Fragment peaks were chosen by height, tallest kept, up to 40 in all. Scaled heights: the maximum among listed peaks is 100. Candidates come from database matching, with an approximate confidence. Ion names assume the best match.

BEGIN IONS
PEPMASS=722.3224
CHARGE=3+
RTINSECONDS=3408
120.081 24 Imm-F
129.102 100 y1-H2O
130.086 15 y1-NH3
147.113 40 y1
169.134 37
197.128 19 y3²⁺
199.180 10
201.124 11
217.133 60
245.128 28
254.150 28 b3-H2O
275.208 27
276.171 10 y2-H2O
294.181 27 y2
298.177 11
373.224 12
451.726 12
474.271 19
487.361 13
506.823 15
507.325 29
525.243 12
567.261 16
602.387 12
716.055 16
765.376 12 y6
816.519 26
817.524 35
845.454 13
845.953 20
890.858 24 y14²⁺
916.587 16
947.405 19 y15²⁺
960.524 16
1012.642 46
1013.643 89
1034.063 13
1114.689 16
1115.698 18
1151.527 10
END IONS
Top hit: ASLLSFQDEEEENEEVFK plus a sodium ion in place of a proton (+21.982 Da), site not determined
Posterior probability: 0.40
Precursor neutral mass: 2163.945 Da

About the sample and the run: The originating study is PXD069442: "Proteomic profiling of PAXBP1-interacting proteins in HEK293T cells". Sample: Homo sapiens. The study maps the protein interaction network of the spliceosome assembly factor PAXBP1 in HEK293T cells to understand how it mediates spliceosome assembly and alternative splicing. Sample details: strain: HEK293T; material: cells; extract: in-gel tryptic digest of gel slices. The enzyme used for digestion was trypsin. Acquisition details: instrument Orbitrap Fusion, fragmentation HCD.